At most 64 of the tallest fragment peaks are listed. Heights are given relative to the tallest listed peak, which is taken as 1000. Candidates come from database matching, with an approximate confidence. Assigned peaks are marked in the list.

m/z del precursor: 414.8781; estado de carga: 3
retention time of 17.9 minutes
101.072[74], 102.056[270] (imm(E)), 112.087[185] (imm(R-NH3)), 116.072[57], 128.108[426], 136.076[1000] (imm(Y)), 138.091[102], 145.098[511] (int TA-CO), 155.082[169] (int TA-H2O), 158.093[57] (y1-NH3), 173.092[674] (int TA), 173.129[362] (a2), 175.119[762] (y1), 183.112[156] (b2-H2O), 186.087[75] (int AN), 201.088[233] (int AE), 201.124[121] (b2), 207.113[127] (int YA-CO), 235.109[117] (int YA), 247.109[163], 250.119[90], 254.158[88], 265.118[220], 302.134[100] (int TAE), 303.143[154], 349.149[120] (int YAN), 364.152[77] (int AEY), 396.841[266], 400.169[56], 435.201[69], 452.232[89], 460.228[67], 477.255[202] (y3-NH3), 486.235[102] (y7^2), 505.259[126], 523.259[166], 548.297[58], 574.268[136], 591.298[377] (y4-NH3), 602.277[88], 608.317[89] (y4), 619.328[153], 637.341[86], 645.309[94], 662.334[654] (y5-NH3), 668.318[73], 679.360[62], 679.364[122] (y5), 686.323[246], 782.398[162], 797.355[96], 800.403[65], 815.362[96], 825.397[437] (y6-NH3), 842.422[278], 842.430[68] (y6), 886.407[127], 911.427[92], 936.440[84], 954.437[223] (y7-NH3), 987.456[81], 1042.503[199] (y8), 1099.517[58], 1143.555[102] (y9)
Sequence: VTAEYANYRR
Match confidence: 99%
Modifications: none
Chemical formula: C54H83N17O17
Calculated mass: 1241.6153 Da
Precursor error: -2.3 ppm
Organism: Corynebacterium glutamicum
Residues the ladder does not order: N7-R9

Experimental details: Organism(s): Corynebacterium glutamicum ATCC 13032. Sample conditions: strain: ATCC 13032; genotype: wild type; material: cells; medium: glucose minimal medium; time: late exponential phase; treatment: regular iron; dose: 36 µM iron. enzyme=trypsin. The peptides were measured on TripleTOF 6600.